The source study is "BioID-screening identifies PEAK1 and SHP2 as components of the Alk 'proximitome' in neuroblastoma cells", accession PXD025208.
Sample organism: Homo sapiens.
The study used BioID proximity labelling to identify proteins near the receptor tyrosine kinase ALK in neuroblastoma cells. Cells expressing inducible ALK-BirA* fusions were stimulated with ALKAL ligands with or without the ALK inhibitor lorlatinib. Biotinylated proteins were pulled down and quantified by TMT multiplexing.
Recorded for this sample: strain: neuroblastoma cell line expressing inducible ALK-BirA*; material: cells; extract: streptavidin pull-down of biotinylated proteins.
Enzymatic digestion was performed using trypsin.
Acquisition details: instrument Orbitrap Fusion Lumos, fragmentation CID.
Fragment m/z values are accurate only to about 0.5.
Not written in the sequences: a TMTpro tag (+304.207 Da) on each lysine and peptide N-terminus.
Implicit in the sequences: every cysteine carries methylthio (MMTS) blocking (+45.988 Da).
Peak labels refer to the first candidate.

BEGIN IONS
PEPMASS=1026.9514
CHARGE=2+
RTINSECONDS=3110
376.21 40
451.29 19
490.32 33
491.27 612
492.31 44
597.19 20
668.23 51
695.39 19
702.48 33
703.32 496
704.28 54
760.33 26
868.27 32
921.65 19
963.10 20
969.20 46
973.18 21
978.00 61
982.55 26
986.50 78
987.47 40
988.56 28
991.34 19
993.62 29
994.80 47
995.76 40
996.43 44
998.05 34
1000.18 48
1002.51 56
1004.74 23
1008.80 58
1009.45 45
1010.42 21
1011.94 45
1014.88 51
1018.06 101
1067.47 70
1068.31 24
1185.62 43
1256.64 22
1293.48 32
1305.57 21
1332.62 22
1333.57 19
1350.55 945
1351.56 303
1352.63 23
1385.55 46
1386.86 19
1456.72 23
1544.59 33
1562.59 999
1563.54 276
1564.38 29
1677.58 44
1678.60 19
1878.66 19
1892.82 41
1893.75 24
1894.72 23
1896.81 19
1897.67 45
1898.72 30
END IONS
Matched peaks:
b1 376.21
b2 491.27
b2 13C 492.31
y5 597.19
y6 668.23
b4 703.32
b4 13C 704.28
b5 760.33
y8 868.27
b7 986.50
b7 13C 987.47
y9 996.43
prec-H2O++ 1018.06
y10 1067.47
y10 13C 1068.31
b9 1185.62
b10 1256.64
y12 1293.48
y13-H2O 1332.62
y13 1350.55
y13 13C 1351.56
b11 1385.55
b12 1456.72
y15-H2O 1544.59
y15 1562.59
y15 13C 1563.54
y16 1677.58
y16 13C 1678.60
Suggested sequence: ADPDGPEAQAEACSGER (confidence 0.99)
Monoisotopic mass: 2051.8849 Da
Precursor error: +1.6 ppm
Share of listed intensity explained: 80%
Backbone bonds with an ion: 10 of 16
Protein match: H/ACA ribonucleoprotein complex subunit 2 (NHP2, Q9NX24)
Measured neutral mass: 2051.888 Da
Order not fixed by the main ion series: P3-D4, P6-E7, C13-R17